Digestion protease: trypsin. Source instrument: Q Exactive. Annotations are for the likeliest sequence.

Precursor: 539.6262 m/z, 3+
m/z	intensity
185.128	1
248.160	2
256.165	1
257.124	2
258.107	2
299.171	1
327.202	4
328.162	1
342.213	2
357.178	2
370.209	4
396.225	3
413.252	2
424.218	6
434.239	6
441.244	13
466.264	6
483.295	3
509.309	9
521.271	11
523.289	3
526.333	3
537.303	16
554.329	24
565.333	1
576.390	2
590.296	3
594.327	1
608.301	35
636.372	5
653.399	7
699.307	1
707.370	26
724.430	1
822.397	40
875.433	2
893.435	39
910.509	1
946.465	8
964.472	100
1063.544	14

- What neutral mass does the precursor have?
  By the relation M = (m/z − 1.00728) × 3, M is 1615.857 Da.

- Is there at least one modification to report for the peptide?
  No modifications to list.

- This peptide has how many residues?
  The peptide has 16 residues.

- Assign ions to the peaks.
  185.13 (b2) | 248.16 (y2) | 256.17 (b3) | 257.12 (int(AAN)) | 258.11 (int(AAD)) | 299.17 (int(ANI)) | 327.20 (b4) | 328.16 (int(AAAN)) | 357.18 (int(VAAD)) | 370.21 (int(AANI)) | 413.25 (a5) | 424.22 (b5-NH3) | 434.24 (y3) | 441.24 (b5) | 521.27 (y4) | 526.33 (a6) | 537.30 (b6-NH3) | 554.33 (b6) | 590.30 (y5-H2O) | 608.30 (y5) | 636.37 (b7-NH3) | 653.40 (b7) | 707.37 (y6) | 724.43 (b8) | 822.40 (y7) | 875.43 (y8-H2O) | 893.44 (y8) | 946.47 (y9-H2O) | 964.47 (y9) | 1063.54 (y10)

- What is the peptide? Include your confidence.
  - LAAANIVAADVSSWTK (99%)

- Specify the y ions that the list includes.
  y2, y3, y4, y5, y6, y7, y8, y9 and y10.

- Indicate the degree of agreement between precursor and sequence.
  theoretical_mz=539.6263; error=-0.1 ppm.